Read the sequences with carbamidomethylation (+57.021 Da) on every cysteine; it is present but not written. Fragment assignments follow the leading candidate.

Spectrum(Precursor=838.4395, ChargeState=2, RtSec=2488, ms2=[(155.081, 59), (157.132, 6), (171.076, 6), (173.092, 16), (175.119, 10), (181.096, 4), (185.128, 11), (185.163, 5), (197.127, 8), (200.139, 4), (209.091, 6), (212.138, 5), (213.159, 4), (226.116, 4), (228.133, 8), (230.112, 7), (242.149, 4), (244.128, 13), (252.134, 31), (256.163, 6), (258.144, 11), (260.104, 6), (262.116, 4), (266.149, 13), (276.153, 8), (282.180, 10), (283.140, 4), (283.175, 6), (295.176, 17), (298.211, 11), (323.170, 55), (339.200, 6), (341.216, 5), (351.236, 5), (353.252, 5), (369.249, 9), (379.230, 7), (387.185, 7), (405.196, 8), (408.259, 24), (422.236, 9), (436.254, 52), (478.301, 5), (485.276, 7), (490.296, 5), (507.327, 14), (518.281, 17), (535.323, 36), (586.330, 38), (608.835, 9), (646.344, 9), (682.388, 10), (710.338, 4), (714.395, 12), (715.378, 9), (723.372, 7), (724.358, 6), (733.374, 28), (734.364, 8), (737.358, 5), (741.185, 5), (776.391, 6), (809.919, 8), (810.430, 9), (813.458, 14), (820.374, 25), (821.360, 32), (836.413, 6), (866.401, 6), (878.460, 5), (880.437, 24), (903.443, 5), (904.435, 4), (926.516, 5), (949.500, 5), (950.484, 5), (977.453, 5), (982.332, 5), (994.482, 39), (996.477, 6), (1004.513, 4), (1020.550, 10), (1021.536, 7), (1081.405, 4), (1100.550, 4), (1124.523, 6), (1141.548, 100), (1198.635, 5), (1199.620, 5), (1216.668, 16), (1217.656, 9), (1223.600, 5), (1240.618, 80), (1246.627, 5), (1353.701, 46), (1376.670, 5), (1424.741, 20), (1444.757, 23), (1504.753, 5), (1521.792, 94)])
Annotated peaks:
276.153,y2+
405.196,y3+
518.281,y4+
646.344,y5+
733.374,y6+
880.437,y7+
994.482,y8+
1141.548,y9+
1240.618,y10+
1353.701,y11+
1424.741,y12+
1521.792,y13+
809.919,y14++
155.081,b2+
252.134,b3+
323.170,b4+
436.254,b5+
535.323,b6+
682.388,b7+
258.144,y2-H2O+
387.185,y3-H2O+
977.453,y8-NH3+
1124.523,y9-NH3+
1223.600,y10-NH3+
1504.753,y13-NH3+
295.176,a4+
408.259,a5+
507.327,a6+
157.132,int(AL-CO)
185.128,int(AL)
185.163,int(LV-CO)
213.159,int(LV)
242.149,int(QL)
262.116,int(FN)
266.149,int(PPA)
282.180,int(PAL)
379.230,int(PPAL)
478.301,int(PPALV)
Rank 1: GPPALVFNFSQLEEK (confident)
Formula: C78H118N18O23; Calculated monoisotopic mass: 1674.8617 Da; Mass error: +1.6 ppm; Share of listed intensity explained: 63%; Bond coverage: 13 of 14; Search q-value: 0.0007; Precursor neutral mass: 1674.864 Da

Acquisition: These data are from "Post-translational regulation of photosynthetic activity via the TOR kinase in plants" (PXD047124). Sample: Nicotiana benthamiana. The sample: material: leaf; treatment: AZD-8055 (TOR inhibitor); dose: 10 µM. Proteolysis was carried out with trypsin. Acquired on Q Exactive with HCD.